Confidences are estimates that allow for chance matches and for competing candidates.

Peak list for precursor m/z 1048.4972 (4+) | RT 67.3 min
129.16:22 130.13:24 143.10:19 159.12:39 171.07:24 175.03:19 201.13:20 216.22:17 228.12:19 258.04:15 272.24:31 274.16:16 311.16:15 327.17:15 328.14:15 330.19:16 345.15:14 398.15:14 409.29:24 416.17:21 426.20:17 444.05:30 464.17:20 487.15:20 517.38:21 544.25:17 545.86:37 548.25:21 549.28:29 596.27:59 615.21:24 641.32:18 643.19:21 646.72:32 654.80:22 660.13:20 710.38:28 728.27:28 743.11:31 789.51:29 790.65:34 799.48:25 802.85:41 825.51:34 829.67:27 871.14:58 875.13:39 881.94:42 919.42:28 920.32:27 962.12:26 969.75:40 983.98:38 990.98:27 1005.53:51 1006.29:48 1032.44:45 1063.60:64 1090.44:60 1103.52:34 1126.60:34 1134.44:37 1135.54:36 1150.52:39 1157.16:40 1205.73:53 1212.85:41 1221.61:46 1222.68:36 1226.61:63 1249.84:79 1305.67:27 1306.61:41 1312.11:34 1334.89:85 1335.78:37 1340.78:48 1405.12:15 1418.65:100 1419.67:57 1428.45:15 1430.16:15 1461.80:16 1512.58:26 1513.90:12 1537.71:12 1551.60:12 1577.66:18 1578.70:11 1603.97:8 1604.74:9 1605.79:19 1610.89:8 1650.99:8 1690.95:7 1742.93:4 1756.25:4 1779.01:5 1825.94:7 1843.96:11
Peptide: VASGEAGGITQHIGAYHVETENGMITFLDTPGHAAFTSM(+15.99)R as its M+1 isotope (0.60) or VASGEAGGITQHIGAYHVETEN(+0.98)GMITFLDTPGHAAFTSM(+15.99)R (0.25) or anything else (0.15)
Assigned peaks for the leading candidate:
143.10  a2
171.07  b2
175.03  y1
258.04  b3
409.29  y3
416.17  a5
426.20  b5-H2O
444.05  b5
487.15  a6
544.25  a7
596.27  y11^2
710.38  y6-H2O or y13^2
728.27  y6
799.48  y7
825.51  b17^2 or b10-H2O
875.13  b18^2
919.42  y8-NH3
1090.44  y10
1150.52  y31^3
1157.16  y21^2
1205.73  b24^2
1221.61  b13 or y22^2
1249.84  y35^3
1306.61  y12
1340.78  y38^3
1512.58  b16
1650.99  y15-NH3

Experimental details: Digestion: trypsin. Instrument: Orbitrap Fusion; fragmentation: HCD. MS2 resolution: low (0.5 m/z tolerance).